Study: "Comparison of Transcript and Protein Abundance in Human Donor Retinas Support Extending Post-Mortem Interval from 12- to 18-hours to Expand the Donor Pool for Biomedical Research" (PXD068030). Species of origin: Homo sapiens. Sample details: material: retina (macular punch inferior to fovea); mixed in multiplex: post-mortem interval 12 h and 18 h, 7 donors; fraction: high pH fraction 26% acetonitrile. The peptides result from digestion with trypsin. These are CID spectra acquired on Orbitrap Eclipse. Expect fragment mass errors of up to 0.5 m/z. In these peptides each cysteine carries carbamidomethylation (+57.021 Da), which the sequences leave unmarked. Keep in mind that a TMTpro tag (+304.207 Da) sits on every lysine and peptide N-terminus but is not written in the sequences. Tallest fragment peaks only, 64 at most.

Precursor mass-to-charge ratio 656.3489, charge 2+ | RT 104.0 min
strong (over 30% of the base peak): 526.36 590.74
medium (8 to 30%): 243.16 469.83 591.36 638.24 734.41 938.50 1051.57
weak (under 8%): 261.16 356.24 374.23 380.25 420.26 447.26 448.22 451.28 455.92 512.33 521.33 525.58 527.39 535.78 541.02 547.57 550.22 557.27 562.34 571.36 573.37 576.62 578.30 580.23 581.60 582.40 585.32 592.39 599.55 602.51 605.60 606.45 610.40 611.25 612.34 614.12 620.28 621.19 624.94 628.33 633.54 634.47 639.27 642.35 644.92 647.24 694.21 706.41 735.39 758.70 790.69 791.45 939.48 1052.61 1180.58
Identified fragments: 261.16 y2, 374.23 y3, 606.45 b2, 734.41 b3, 791.45 b4, 938.50 b5, 1051.57 b6, 1180.58 b7, 243.16 y2-H2O, 356.24 y3-H2O, 735.39 b3 isotope, 939.48 b5 isotope, 1052.61 b6 isotope
Match: DWQGFLEL 99%
Formula: C56[13C]7H91N11[15N]2O17
Share of listed intensity explained: 26%
Backbone bonds with an ion: 6 of 7
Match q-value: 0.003
Protein: Glutathione S-transferase omega-1 (GSTO1, P78417)
Protein's organism: Homo sapiens
Observed mass: 1310.683 Da
Termini: one end was not made by the enzyme